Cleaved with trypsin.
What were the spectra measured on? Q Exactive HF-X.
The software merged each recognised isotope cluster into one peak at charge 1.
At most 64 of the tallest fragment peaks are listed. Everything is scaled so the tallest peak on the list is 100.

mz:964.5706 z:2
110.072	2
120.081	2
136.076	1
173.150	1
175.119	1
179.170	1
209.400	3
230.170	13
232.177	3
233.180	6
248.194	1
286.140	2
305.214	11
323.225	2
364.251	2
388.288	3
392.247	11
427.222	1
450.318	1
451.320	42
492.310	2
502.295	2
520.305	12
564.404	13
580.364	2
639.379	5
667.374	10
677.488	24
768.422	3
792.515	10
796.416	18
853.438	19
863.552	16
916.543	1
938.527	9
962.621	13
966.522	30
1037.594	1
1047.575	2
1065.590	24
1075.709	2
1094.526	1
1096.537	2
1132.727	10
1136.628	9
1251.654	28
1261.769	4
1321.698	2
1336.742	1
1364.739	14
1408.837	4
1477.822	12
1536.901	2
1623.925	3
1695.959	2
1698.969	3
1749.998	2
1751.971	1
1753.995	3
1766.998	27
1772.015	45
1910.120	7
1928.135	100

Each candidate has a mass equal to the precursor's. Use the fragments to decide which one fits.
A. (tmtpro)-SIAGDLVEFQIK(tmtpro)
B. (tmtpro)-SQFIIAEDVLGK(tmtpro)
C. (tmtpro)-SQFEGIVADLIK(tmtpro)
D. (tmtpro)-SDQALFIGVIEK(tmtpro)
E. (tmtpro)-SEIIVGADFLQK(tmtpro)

C ((tmtpro)-SQFEGIVADLIK(tmtpro)). Matched b and y ions stand at 6 for A, 8 for B, 22 for C, 9 for D and 4 for E.

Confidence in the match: confident
What each peak is:
mz,ion
120.08,imm F
286.14,VAD internal
305.21,whole tag
364.25,a1
392.25,b1
451.32,y1
492.31,a2
502.30,b2-H2O
520.31,b2
564.40,y2
639.38,a3
667.37,b3
677.49,y3
768.42,a4
792.52,y4
796.42,b4
853.44,b5
863.55,y5
938.53,a6
962.62,y6
966.52,b6
1037.59,a7
1047.58,b7-H2O
1065.59,b7
1075.71,y7
1132.73,y8
1136.63,b8
1251.65,b9
1261.77,y9
1336.74,a10
1364.74,b10
1408.84,y10
1477.82,b11
1536.90,y11
1928.14,prec